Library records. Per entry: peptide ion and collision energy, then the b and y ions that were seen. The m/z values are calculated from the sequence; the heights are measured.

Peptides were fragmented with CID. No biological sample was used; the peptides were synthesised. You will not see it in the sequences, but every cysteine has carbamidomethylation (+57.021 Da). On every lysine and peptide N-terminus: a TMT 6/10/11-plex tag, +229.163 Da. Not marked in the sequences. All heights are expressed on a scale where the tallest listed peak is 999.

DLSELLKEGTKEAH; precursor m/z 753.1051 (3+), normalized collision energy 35
(345.20 135) "b1",(356.16 17) "y3",(458.28 51) "b2",(545.31 68) "b3",(629.39 203) "b7^2",(674.36 186) "b4",(679.40 135) "y8^2",(693.92 271) "b8^2",(713.41 152) "y4",(722.43 237) "b9^2",
(735.94 169) "y9^2",(787.44 119) "b5",(792.48 169) "y10^2",(814.46 51) "y5",(857.00 34) "y11^2",(871.48 169) "y6",(900.52 220) "b6",(951.58 119) "b11^2",(957.06 135) "y13^2",(1000.53 85) "y7",
(1016.10 152) "b12^2",(1051.62 999) "b13^2",(1257.78 17) "b7"

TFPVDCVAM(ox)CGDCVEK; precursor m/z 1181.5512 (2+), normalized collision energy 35
(331.22 20) "b1",(376.28 150) "y1",(478.29 210) "b2",(505.32 90) "y2",(575.34 20) "b3",(604.39 40) "y3",(674.41 110) "b4",(707.32 10) "y10^2",(764.42 529) "y4",(789.43 999) "b5",
(879.44 60) "y5",(936.47 170) "y6",(942.91 50) "y14^2",(949.47 120) "b6",(1016.45 50) "y15^2",(1048.53 190) "b7",(1096.50 210) "y7",(1119.57 220) "b8",(1243.53 70) "y8",(1266.61 40) "b9",
(1314.57 120) "y9",(1413.64 50) "y10",(1426.64 20) "b10",(1483.66 40) "b11",(1573.67 380) "y11",(1598.69 190) "b12",(1688.69 60) "y12",(1758.72 10) "b13",(1857.78 20) "b14",(1884.82 130) "y14",
(1986.83 100) "b15"

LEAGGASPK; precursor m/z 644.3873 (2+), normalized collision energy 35
(316.20 30) "y4^2",(343.25 290) "b1",(376.28 470) "y1",(472.30 629) "b2",(473.33 849) "y2",(543.33 260) "b3",(560.36 250) "y3",(600.36 999) "b4",(631.40 330) "y4",(657.38 120) "b5",
(688.42 190) "y5",(728.41 310) "b6",(745.44 320) "y6",(815.45 599) "b7",(816.48 450) "y7",(912.50 100) "b8",(945.52 410) "y8"

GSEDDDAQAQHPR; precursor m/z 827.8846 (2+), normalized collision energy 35
(272.17 178) "y2",(374.22 143) "b2",(409.23 71) "y3",(503.27 178) "b3",(537.29 107) "y4",(618.29 606) "b4",(684.79 71) "y12^2",(692.30 71) "b11^2",(733.32 535) "b5",(736.38 71) "y6",
(740.83 357) "b12^2",(807.42 999) "y7",(848.35 678) "b6",(919.38 143) "b7",(922.45 285) "y8",(1037.48 285) "y9",(1047.44 71) "b8",(1118.48 36) "b9",(1152.50 71) "y10",(1246.54 178) "b10",
(1368.58 71) "y12",(1480.65 36) "b12"

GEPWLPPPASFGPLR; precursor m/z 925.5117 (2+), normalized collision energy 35
(287.19 20) "b1",(416.23 200) "b2",(513.29 20) "b3",(676.38 10) "y6",(699.37 270) "b4",(812.45 500) "b5",(844.47 30) "y8",(909.50 20) "b6",(941.52 70) "y9",(1038.57 999) "y10",
(1151.66 80) "y11",(1337.74 20) "y12",(1434.79 280) "y13"